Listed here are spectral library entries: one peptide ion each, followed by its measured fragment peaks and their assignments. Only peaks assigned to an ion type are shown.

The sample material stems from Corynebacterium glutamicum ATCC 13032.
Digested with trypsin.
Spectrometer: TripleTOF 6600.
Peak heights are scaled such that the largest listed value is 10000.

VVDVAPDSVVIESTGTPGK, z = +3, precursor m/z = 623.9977
MZ=129.103|INT=1077 (y1-H2O)
MZ=130.086|INT=1099 (y1-NH3)
MZ=147.112|INT=1522 (y1)
MZ=171.152|INT=3828 (a2)
MZ=186.125|INT=790 (y2-H2O)
MZ=187.109|INT=1941 (y2-NH3)
MZ=199.141|INT=1559 (b2)
MZ=204.136|INT=3406 (y2)
MZ=213.087|INT=2031 (int(PD))
MZ=215.103|INT=1525 (int(VD))
MZ=243.136|INT=985 (int(IE))
MZ=282.111|INT=2683 (int(PDS-H2O))
MZ=296.162|INT=598 (b3-H2O)
MZ=300.122|INT=2600 (int(PDS))
MZ=301.188|INT=10000 (y3)
MZ=314.172|INT=3997 (b3)
MZ=357.176|INT=503 (int(TGTP))
MZ=399.189|INT=1401 (int(PDSV))
MZ=402.235|INT=1093 (y4)
MZ=413.237|INT=483 (b4)
MZ=441.247|INT=779 (y5-H2O)
MZ=459.256|INT=662 (y5)
MZ=484.278|INT=1245 (b5)
MZ=498.254|INT=1633 (int(PDSVV))
MZ=542.294|INT=529 (y6-H2O)
MZ=560.310|INT=831 (y6)
MZ=629.323|INT=711 (y7-H2O)
MZ=647.343|INT=2126 (y7)
MZ=758.370|INT=712 (y8-H2O)
MZ=765.372|INT=878 (b8-H2O)
MZ=776.382|INT=2013 (y8)
MZ=783.380|INT=1208 (b8)
MZ=836.435|INT=288 (y17(2+))
MZ=864.433|INT=167 (b9-H2O)
MZ=871.446|INT=627 (y9-H2O)
MZ=889.465|INT=1130 (y9)
MZ=970.523|INT=209 (y10-H2O)
MZ=988.531|INT=293 (y10)
MZ=1386.691|INT=262 (y14)
Posterior probability: 99%

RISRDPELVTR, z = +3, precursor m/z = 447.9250
MZ=127.088|INT=2732 (b2-NH3(2+))
MZ=158.089|INT=2390 (y1-NH3)
MZ=175.117|INT=6616 (y1)
MZ=259.140|INT=1323 (y2-NH3)
MZ=276.164|INT=1670 (y2)
MZ=314.682|INT=3711 (b5(2+))
MZ=340.194|INT=4102 (b3-NH3)
MZ=358.191|INT=1458 (y9(3+))
MZ=375.237|INT=2396 (y3)
MZ=488.324|INT=3071 (y4)
MZ=496.304|INT=3071 (b4-NH3)
MZ=599.350|INT=1323 (y5-H2O)
MZ=611.320|INT=5986 (b5-NH3)
MZ=617.354|INT=1366 (y5)
MZ=714.414|INT=10000 (y6)
MZ=826.448|INT=2390 (a7)
MZ=837.419|INT=1323 (b7-NH3)
MZ=854.440|INT=1086 (b7)
MZ=1185.645|INT=1433 (y10)
Posterior probability: 99%

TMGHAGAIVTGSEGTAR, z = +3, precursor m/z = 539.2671
MZ=102.056|INT=854 (Imm-E)
MZ=110.069|INT=2764 (Imm-H)
MZ=159.078|INT=1874 (int(TG))
MZ=175.120|INT=2920 (y1)
MZ=217.080|INT=881 (int(SE))
MZ=266.126|INT=1993 (int(GHA))
MZ=313.185|INT=1710 (int(AGAI))
MZ=330.178|INT=1132 (y3-NH3)
MZ=387.197|INT=1665 (y4-NH3)
MZ=404.223|INT=7583 (y4)
MZ=427.170|INT=1322 (b4)
MZ=498.222|INT=1598 (b5)
MZ=515.250|INT=854 (y5-H2O)
MZ=516.238|INT=992 (y5-NH3)
MZ=533.264|INT=4160 (y5)
MZ=537.233|INT=1130 (b6-H2O)
MZ=555.234|INT=2617 (b6)
MZ=608.265|INT=3472 (b7-H2O)
MZ=620.302|INT=3223 (y6)
MZ=626.264|INT=10000 (b7)
MZ=659.324|INT=992 (y7-H2O)
MZ=660.301|INT=1322 (y7-NH3)
MZ=677.320|INT=6777 (y7)
MZ=711.359|INT=2177 (a8)
MZ=739.351|INT=3472 (b8)
MZ=760.354|INT=1874 (y8-H2O)
MZ=778.366|INT=5317 (y8)
MZ=838.436|INT=616 (b9)
MZ=859.425|INT=992 (y9-H2O)
MZ=877.451|INT=1625 (y9)
MZ=1172.598|INT=275 (y13-NH3)
Posterior probability: 99%